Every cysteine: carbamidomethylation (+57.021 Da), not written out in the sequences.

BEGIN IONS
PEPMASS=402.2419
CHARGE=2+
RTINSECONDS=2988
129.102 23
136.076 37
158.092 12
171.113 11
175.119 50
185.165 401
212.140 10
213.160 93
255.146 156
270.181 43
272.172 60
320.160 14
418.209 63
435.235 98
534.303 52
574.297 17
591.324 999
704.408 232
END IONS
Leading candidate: VLGVYPR
Reliability: very high
Other possibilities: none
Chemical formula: C38H62N10O9; Monoisotopic mass: 802.4701 Da; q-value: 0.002; Source protein: Transcription termination/antitermination protein NusA (nusA, A0A857DFZ6); Protein positions: 292-298; Protein's organism: Dehalobacter restrictus; Observed mass: 802.469 Da; Stretches of unproven order: none
Labelled peaks: 136.08: imm. Y | 158.09: y1-17 | 171.11: internal LG | 175.12: y1 | 185.17: a2 | 213.16: b2 | 255.15: y2-17 | 270.18: b3 | 272.17: y2 | 320.16: internal GVY | 418.21: y3-17 | 435.24: y3 | 534.30: y4 | 574.30: y5-17 | 591.32: y5 | 704.41: y6

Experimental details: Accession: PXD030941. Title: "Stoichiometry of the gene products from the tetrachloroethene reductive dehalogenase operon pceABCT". Material from Dehalobacter restrictus was analysed. Cleaved with trypsin. Instrument and fragmentation method: Orbitrap Exploris 480, HCD.